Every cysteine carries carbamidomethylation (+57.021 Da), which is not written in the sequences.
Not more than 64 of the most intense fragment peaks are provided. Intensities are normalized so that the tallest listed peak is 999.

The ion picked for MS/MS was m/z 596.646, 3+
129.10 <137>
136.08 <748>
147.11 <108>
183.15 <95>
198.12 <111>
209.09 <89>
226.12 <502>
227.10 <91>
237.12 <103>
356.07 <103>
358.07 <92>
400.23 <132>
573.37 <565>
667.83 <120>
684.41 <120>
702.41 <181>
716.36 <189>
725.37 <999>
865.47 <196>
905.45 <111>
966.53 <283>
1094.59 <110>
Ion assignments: y_1-H2O at 129.10; immonium Y at 136.08; y_1 at 147.11; a_2 at 183.15; int PQ-CO at 198.12; int PE-H2O at 209.09; int PQ at 226.12; int PE at 227.10; y_5 at 573.37; y_12-H2O²⁺ at 667.83; y_6 at 702.41; y_13-H2O²⁺ at 716.36; y_13²⁺ at 725.37; y_7 at 865.47; y_8 at 966.53; y_10 at 1094.59
First choice: LPQPEEGATYEGIQKK
Confidence: 90%
Alternative assignments: none in contention
Theoretical neutral mass: 1786.9101 Da
Share of listed intensity explained: 87%
Backbone bonds with an ion: 7 of 15
Observed mass: 1786.916 Da

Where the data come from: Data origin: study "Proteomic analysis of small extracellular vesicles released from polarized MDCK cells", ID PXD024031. The biological material was derived from Canis lupus familiaris. The sample: strain: MDCK; material: small extracellular vesicles (100,000 g pellet) from conditioned medium; medium: culture medium without fetal bovine serum. Peptides were generated by digestion with trypsin. The instrument was Q Exactive.